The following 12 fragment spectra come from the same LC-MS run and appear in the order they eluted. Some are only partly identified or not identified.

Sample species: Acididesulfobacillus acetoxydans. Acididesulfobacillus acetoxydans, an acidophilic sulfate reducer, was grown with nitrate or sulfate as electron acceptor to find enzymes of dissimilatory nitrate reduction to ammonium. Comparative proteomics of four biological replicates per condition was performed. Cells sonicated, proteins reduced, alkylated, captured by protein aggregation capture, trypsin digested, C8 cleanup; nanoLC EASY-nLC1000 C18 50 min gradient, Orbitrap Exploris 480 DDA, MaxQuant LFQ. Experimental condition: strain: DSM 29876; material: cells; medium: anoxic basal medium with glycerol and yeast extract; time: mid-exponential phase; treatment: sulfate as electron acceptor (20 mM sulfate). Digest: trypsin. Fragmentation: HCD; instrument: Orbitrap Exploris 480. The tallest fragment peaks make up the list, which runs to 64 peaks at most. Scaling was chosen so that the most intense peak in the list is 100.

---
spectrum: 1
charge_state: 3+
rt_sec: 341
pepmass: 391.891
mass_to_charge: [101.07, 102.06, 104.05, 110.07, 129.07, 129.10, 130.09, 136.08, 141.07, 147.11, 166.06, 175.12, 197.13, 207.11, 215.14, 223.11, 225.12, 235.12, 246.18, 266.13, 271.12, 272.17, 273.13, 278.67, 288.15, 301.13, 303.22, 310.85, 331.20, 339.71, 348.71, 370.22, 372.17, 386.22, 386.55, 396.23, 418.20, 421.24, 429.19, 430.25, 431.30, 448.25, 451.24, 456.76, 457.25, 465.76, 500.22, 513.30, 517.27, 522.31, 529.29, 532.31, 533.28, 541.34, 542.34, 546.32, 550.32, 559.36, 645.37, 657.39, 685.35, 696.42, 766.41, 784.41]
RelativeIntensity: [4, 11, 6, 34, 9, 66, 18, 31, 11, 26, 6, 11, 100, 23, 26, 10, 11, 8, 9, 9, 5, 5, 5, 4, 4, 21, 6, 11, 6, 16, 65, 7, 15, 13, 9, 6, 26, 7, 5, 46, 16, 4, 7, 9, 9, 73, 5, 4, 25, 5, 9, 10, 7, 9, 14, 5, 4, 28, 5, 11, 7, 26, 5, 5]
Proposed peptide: MRIQKVNER [0.90] or ELAYHQGKVK picked at isotope +1 [0.05]
Different peptides fit this precursor.
Protein: Negative regulator of genetic competence (DEACI_0239, A0A8S0Y094)
Species: Acididesulfobacillus acetoxydans
Measured neutral mass: 1172.651 Da
Order not shown by the fragments: M1-R2, I3-Q4, N7-E8
Marked peaks for the leading candidate:
- imm Q, 101.07
- imm E, 102.06
- imm M, 104.05
- y1, 175.12
- b2-NH3, 271.12
- b2, 288.15
- b6-NH3++, 370.22
- prec-NH3+++, 386.22
- y3, 418.20
- y8-NH3++, 513.30
- y4, 517.27
- b4, 529.29
- y5, 645.37
- b5, 657.39

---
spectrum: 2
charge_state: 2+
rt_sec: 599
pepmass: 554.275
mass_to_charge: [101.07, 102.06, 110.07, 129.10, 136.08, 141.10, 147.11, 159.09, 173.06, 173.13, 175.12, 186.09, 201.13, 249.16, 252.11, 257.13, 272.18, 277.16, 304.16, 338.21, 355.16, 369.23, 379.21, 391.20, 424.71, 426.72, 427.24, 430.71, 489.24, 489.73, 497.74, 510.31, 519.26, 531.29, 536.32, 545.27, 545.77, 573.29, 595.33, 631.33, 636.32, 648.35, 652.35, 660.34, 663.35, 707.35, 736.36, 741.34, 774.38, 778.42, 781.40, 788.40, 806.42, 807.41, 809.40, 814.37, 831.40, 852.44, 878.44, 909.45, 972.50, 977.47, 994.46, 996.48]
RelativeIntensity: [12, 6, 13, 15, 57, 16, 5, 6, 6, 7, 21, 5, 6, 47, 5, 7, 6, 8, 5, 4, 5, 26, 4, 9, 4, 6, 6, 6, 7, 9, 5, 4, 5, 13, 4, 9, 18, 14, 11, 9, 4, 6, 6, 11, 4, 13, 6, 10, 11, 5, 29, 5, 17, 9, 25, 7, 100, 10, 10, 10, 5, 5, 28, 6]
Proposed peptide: LYGNEQVER [0.99]
Protein: cysteine desulfurase (DEACI_1458, A0A8S0XX66)
Species: Acididesulfobacillus acetoxydans
Measured neutral mass: 1106.535 Da
Order not shown by the fragments: Q6-V7
Marked peaks:
- imm Q, 101.07
- imm E, 102.06
- imm Y, 136.08
- y1, 175.12
- a2, 249.16
- b2, 277.16
- y2, 304.16
- y8++, 497.74
- y4, 531.29
- prec-H2O++, 545.27
- prec-NH3++, 545.77
- y5, 660.34
- y6, 774.38
- y7-NH3, 814.37
- y7, 831.40
- y8, 994.46

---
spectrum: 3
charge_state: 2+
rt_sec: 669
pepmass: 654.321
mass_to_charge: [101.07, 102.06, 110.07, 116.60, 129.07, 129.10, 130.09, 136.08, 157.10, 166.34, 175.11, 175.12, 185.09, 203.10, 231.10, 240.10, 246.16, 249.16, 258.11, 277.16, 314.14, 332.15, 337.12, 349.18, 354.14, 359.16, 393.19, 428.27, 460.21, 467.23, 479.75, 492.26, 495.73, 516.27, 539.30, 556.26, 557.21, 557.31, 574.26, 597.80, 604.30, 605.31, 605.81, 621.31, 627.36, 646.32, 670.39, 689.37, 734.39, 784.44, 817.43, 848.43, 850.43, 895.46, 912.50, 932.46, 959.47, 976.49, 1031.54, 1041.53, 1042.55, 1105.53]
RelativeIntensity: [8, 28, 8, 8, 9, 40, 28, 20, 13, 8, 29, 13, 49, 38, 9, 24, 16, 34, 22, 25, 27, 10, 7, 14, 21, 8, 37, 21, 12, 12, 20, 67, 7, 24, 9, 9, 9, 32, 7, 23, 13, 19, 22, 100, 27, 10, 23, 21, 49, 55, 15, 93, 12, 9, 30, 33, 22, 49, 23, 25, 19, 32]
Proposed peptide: TTEQNLEVM[Oxidation]AR [0.99]
Protein: Dihydropteroate synthase (DEACI_0549, A0A8S0Y1S9)
Species: Acididesulfobacillus acetoxydans
Measured neutral mass: 1306.627 Da
Order not shown by the fragments: A10-R11
Marked peaks:
- imm Q, 101.07
- imm E, 102.06
- a2, 175.11
- b2-H2O, 185.09
- b2, 203.10
- internal TE, 231.10
- internal EQ-H2O, 240.10
- y2, 246.16
- internal EQ, 258.11
- b3-H2O, 314.14
- b3, 332.15
- internal TEQ, 359.16
- y3, 393.19
- y4-CH4SO, 428.27
- b4, 460.21
- y8-H2O++, 479.75
- y4, 492.26
- b5, 574.26
- y5, 621.31
- y6-CH4SO, 670.39
- y6, 734.39
- y7-CH4SO, 784.44
- y7, 848.43
- y8-CH4SO, 912.50
- y8-NH3, 959.47
- y8, 976.49
- y9-CH4SO, 1041.53
- y9, 1105.53

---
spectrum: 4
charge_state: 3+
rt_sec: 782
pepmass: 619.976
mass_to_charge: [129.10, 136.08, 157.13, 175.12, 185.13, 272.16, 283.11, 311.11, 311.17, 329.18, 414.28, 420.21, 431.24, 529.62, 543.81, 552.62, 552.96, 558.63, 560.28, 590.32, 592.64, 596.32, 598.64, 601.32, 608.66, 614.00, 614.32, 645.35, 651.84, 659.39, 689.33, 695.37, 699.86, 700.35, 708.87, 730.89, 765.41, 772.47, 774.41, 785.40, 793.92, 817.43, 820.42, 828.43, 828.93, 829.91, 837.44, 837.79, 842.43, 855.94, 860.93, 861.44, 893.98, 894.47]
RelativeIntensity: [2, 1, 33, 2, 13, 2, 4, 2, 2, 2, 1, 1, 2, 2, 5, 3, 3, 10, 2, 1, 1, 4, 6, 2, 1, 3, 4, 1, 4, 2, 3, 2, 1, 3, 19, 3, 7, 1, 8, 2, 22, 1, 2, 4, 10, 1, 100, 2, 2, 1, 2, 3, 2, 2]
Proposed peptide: M[Oxidation]YSATLEQVKRDSGEK [0.90]
Protein: Uncharacterized protein (DEACI_0572, A0A8S0VVP9)
Species: Acididesulfobacillus acetoxydans
Measured neutral mass: 1856.906 Da
Order not shown by the fragments: T5-D12, S13-K16
Marked peaks:
- y1-H2O, 129.10
- imm Y, 136.08
- a2, 283.11
- b2, 311.11
- y4, 420.21
- prec-CH4SO+++, 598.64
- y12++, 695.37
- y13++, 730.89
- y14-H2O++, 765.41
- y14++, 774.41
- y15++, 855.94
Further peaks fit a co-eluting peptide: ALSGINTDRLKEEQQR, charge 3, m/z 620.00; its peaks: y1 175.12, b2 185.13, b3 272.16, b4 329.18, y3 431.24, y4 560.28, y5 689.33

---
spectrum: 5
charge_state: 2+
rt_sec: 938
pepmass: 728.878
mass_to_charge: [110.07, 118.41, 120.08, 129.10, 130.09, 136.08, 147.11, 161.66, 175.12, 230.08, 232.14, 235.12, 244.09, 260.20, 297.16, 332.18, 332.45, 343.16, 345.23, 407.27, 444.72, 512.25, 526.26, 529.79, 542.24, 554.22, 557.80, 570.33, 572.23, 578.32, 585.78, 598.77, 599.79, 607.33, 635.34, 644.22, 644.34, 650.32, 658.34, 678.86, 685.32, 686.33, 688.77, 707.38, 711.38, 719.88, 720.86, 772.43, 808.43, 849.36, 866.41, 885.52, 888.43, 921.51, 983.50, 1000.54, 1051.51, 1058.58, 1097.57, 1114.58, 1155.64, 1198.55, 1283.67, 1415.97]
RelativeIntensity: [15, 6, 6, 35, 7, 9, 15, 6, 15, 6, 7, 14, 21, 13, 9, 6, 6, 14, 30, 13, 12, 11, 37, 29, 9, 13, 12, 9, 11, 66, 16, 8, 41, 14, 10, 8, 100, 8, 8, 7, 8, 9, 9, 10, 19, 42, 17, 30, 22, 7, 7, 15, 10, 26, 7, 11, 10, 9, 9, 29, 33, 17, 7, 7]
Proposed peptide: ENVNDLKPSDIGR [0.99]
Protein: 4Fe-4S ferredoxin-type, iron-sulphur binding domain protein (DEACI_2849, A0A8S0XC87)
Species: Acididesulfobacillus acetoxydans
Measured neutral mass: 1455.741 Da
Order not shown by the fragments: E1-N2, P8-D10
Marked peaks:
- y1, 175.12
- y2, 232.14
- b2, 244.09
- b3, 343.16
- y3, 345.23
- b5-H2O, 554.22
- y10++, 557.80
- b5, 572.23
- y11++, 607.33
- y6, 644.34
- b6, 685.32
- prec-H2O++, 719.88
- y7, 772.43
- y8, 885.52
- y9, 1000.54
- y10-NH3, 1097.57
- y10, 1114.58
Further peaks fit a co-eluting peptide: TSNPHITHYFIK, charge 2, m/z 729.38; its peaks: y1 147.11, y2 260.20, y3 407.27, y4 570.33, b8 888.43, y8 1058.58

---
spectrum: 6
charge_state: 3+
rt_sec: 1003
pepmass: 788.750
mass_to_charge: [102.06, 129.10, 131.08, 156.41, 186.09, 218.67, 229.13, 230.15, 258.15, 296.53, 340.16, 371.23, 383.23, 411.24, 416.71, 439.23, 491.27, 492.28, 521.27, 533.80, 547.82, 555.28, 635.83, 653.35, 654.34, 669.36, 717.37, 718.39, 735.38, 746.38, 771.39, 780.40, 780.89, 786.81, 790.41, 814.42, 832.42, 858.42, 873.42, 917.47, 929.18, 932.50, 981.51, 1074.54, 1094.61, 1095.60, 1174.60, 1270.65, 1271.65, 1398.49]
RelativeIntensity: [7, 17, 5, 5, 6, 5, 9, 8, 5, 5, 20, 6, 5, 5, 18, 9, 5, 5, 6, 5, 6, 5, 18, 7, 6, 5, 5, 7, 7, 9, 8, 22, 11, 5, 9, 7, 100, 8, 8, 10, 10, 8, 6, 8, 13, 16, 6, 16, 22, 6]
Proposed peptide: SAGKGPGLQANLPGGQVPGGTAASSGK [0.60]
Measured neutral mass: 2363.228 Da
Marked peaks:
- y1-H2O, 129.10
- a2, 131.08
- internal AN, 186.09
- internal PGGQ, 340.16
- y10++, 416.71
- internal PGGQV, 439.23
- b11++, 491.27
- y12-H2O++, 521.27
- b7, 555.28
- y15++, 635.83
- b15++, 653.35
- b16++, 717.37
- y9, 735.38
- y10-H2O, 814.42
- y10, 832.42
- b11, 981.51
- b12, 1094.61
- b13-NH3, 1174.60
- y15, 1270.65
- y15 isotope, 1271.65

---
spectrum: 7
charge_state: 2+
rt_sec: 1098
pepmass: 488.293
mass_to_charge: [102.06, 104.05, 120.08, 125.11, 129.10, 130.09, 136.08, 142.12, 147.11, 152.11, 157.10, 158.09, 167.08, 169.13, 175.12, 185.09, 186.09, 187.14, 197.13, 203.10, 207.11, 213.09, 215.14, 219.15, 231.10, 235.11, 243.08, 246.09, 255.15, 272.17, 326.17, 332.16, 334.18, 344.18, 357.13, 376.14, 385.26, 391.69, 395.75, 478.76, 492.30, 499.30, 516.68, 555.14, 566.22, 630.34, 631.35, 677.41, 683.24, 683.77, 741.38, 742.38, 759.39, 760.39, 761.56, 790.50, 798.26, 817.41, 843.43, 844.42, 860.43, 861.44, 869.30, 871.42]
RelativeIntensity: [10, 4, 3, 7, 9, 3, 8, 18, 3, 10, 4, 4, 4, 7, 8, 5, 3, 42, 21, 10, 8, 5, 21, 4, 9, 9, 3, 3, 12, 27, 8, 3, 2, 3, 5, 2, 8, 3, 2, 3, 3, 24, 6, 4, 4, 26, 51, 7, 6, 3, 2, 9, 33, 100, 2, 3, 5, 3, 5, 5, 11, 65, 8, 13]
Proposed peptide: NALGKFGIR [0.90]
Protein: Nitrogen regulatory protein P-II (DEACI_2355, A0A8S0W3H4)
Species: Acididesulfobacillus acetoxydans
Measured neutral mass: 974.571 Da
Order not shown by the fragments: N1-A2, G4-K5, F6-I8
Marked peaks:
- imm F, 120.08
- a2, 158.09
- y1, 175.12
- b2, 186.09
- y7++, 395.75
- y4, 492.30
- y6, 677.41
- y7, 790.50
Further peaks fit a co-eluting peptide: LTEMNLPR, charge 2, m/z 487.26; its peaks: b2 215.14, y2 272.17, b3 344.18, y3 385.26, y4 499.30, y5 630.34, y6 759.39, y7 860.43

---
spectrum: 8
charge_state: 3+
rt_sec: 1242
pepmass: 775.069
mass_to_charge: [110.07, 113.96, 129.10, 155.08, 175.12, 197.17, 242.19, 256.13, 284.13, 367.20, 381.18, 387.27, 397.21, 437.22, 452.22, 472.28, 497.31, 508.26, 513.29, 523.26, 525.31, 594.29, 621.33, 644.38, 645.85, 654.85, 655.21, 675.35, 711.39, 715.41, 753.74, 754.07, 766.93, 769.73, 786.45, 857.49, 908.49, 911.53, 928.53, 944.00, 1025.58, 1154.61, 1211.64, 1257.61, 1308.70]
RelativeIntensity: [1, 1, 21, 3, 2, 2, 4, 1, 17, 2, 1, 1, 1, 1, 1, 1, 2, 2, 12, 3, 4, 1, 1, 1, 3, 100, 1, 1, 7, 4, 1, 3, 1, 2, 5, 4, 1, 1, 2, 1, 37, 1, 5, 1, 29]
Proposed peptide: AVEHAIKGM[Oxidation]LPHNSLGAQMFR [0.85] or AVEHAIKGMLPHNSLGAQM[Oxidation]FR [0.05]
Localization is not certain.
Protein: Large ribosomal subunit protein uL13 (rplM, A0A8S0XVB5)
Species: Acididesulfobacillus acetoxydans
Measured neutral mass: 2322.185 Da
Order not shown by the fragments: A1-E3, K7-L10, P11-F20
Marked peaks for the leading candidate:
- imm H, 110.07
- y1, 175.12
- b4, 437.22
- b5, 508.26
- b6, 621.33
- y18+++, 675.35
- prec-CH4SO+++, 753.74
- prec-CH4SO+++ isotope, 754.07
- y16++, 908.49
- y17++, 944.00
- y11, 1257.61
Further peaks fit a co-eluting peptide: KIPGEPAAAAQELVR, charge 2, m/z 775.44; its peaks: b2 242.19, b5 525.31, y5 644.38, y6 715.41, y7 786.45, y8 857.49, y9 928.53, y10 1025.58, y12 1211.64, y13 1308.70

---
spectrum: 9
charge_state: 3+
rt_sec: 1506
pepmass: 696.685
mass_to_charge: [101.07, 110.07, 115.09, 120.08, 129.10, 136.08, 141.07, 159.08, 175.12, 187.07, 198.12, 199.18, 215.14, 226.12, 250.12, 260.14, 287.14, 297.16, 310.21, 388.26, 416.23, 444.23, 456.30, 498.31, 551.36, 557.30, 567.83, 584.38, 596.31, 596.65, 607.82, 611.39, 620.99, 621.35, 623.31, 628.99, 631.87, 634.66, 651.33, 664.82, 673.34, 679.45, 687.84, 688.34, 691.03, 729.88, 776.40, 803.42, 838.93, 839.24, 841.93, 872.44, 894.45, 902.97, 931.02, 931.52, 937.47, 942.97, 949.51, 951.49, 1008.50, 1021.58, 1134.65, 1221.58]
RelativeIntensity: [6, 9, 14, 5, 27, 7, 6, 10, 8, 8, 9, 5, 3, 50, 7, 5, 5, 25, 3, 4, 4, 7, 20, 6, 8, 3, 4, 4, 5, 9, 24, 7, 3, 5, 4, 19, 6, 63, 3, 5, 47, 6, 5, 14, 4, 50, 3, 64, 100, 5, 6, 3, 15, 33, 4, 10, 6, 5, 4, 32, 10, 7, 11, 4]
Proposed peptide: GEPQAFLMGNSATGRDLAPR [0.90]
Protein: Electron transfer flavoprotein subunit alpha (DEACI_0460, A0A8S0WVS4)
Species: Acididesulfobacillus acetoxydans
Measured neutral mass: 2087.033 Da
Order not shown by the fragments: G1-E2, G9-D16, L17-P19
Marked peaks:
- imm Q, 101.07
- imm F, 120.08
- a2, 159.08
- y1, 175.12
- b2, 187.07
- internal PQ-CO, 198.12
- internal PQ, 226.12
- internal PQA, 297.16
- internal PQAF, 444.23
- y4, 456.30
- y12++, 607.82
- y18+++, 634.66
- y13-NH3++, 664.82
- y13++, 673.34
- y14++, 729.88
- y15++, 803.42
- y16++, 838.93
- y17-NH3++, 894.45
- y17++, 902.97
- y18-NH3++, 942.97
- y18++, 951.49
Further peaks fit a co-eluting peptide: TGGAVATAFDQIDK, charge 2, m/z 697.36; its peaks: b4 287.14, b9 776.40, y8 937.47, y9 1008.50

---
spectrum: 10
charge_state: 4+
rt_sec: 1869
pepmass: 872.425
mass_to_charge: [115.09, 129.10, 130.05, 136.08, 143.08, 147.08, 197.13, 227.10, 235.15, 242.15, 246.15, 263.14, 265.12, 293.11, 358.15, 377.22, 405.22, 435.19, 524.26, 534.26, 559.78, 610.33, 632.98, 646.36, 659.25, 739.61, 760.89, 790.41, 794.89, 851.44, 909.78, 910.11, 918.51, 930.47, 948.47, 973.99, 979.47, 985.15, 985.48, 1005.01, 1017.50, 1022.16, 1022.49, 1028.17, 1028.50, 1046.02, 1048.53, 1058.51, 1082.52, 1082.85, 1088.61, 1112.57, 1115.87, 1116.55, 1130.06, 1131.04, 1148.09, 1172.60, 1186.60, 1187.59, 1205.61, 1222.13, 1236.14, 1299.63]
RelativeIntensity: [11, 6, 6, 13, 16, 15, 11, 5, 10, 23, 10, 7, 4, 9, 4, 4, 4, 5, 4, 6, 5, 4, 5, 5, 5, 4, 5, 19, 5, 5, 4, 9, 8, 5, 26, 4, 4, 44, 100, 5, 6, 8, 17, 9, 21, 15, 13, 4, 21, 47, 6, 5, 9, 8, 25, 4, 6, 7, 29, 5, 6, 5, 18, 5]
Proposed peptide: AAVYEPEMWDAKSLPYDTAEMGLKGSPTSVSR [0.99]
Protein: Electron transfer flavoprotein small subunit (DEACI_2541, A0A8S0WZA0)
Species: Acididesulfobacillus acetoxydans
Measured neutral mass: 3485.671 Da
Order not shown by the fragments: P6-E7, M8-W9, P15-D17, T18-E20, G22-L23, G25-S26, P27-R32
Marked peaks:
- a2, 115.09
- imm Y, 136.08
- b2, 143.08
- b3, 242.15
- internal PEM, 358.15
- a4, 377.22
- b4, 405.22
- b5, 534.26
- y12++, 610.33
- y6, 646.36
- internal PEMWD, 659.25
- y15++, 760.89
- y8, 790.41
- y25+++, 909.78
- y25+++ isotope, 910.11
- y9, 918.51
- y18++, 948.47
- y27+++, 985.15
- y27+++ isotope, 985.48
- y19++, 1005.01
- y28+++, 1028.17
- y28+++ isotope, 1028.50
- y20++, 1048.53
- y29+++, 1082.52
- y29+++ isotope, 1082.85
- y11, 1088.61
- y21++, 1112.57
- y22++, 1148.09
- y23++, 1205.61

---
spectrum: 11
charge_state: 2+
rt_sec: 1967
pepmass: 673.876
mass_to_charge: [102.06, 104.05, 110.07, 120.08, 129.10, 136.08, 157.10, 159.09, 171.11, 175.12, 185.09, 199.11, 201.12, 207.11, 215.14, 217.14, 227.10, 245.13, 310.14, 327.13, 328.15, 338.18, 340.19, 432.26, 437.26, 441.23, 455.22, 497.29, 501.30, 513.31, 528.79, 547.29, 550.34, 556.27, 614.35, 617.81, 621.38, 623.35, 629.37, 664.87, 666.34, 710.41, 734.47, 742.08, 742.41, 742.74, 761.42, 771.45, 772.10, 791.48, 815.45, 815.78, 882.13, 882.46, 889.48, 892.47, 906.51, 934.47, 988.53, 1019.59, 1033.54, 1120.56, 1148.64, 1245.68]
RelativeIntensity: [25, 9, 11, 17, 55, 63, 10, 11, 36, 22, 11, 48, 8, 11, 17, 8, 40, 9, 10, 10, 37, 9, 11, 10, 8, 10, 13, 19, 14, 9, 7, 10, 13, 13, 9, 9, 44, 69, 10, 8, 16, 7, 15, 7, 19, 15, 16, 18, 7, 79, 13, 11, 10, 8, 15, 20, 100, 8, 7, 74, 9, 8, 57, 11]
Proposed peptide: TPELDGLALVYR [0.99]
Protein: Metallo-beta-lactamase superfamily (DEACI_1903, A0A8S0W7X5)
Species: Acididesulfobacillus acetoxydans
Measured neutral mass: 1345.737 Da
Order not shown by the fragments: none
Marked peaks:
- imm E, 102.06
- imm Y, 136.08
- a2, 171.11
- y1, 175.12
- b2, 199.11
- internal PE, 227.10
- b3-H2O, 310.14
- b3, 328.15
- y2, 338.18
- internal PEL, 340.19
- y3, 437.26
- b4, 441.23
- internal PELD, 455.22
- y4, 550.34
- b5, 556.27
- y11-H2O++, 614.35
- y5, 621.38
- y11++, 623.35
- prec-H2O++, 664.87
- y6, 734.47
- y7, 791.48
- y8-NH3, 889.48
- y8, 906.51
- y9, 1019.59
- y10, 1148.64
- y11, 1245.68

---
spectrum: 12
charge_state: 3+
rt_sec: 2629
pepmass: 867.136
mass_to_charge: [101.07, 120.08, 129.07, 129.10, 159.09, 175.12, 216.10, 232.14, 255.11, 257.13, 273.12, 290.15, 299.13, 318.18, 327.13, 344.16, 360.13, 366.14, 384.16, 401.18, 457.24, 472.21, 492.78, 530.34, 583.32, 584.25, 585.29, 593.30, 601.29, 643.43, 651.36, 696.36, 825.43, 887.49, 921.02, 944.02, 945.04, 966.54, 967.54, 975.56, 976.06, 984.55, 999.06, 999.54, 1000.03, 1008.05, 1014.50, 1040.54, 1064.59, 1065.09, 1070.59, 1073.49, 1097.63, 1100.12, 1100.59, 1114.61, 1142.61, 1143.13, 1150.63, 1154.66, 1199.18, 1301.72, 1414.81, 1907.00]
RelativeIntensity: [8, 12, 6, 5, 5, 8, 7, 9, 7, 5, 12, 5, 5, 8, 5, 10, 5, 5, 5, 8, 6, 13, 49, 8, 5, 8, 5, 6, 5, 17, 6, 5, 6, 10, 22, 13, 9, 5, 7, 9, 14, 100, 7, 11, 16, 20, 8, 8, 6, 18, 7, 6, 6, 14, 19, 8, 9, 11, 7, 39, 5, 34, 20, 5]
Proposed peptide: GASGQAIQNMNILFGLPEDLGLKGR [0.99]
Protein: N-acetyl-gamma-glutamyl-phosphate reductase (argC, A0A8S0Y235)
Species: Acididesulfobacillus acetoxydans
Measured neutral mass: 2598.386 Da
Order not shown by the fragments: G1-A2, N9-I12, E18-D19, G21-K23
Marked peaks:
- a2, 101.07
- imm F, 120.08
- b2, 129.07
- y1, 175.12
- b3, 216.10
- y2, 232.14
- b4-H2O, 255.11
- internal GQA, 257.13
- b4, 273.12
- internal LFG, 318.18
- internal ASGQ, 344.16
- b5-NH3, 384.16
- b5, 401.18
- b6, 472.21
- y9++, 492.78
- y5, 530.34
- b7, 585.29
- y6, 643.43
- y12++, 651.36
- y8, 887.49
- y17++, 944.02
- y9-H2O, 966.54
- y9, 984.55
- y18-NH3++, 999.54
- y18++, 1008.05
- y19++, 1064.59
- y10, 1097.63
- y20++, 1100.12
- y11, 1154.66
- y12, 1301.72
- y13, 1414.81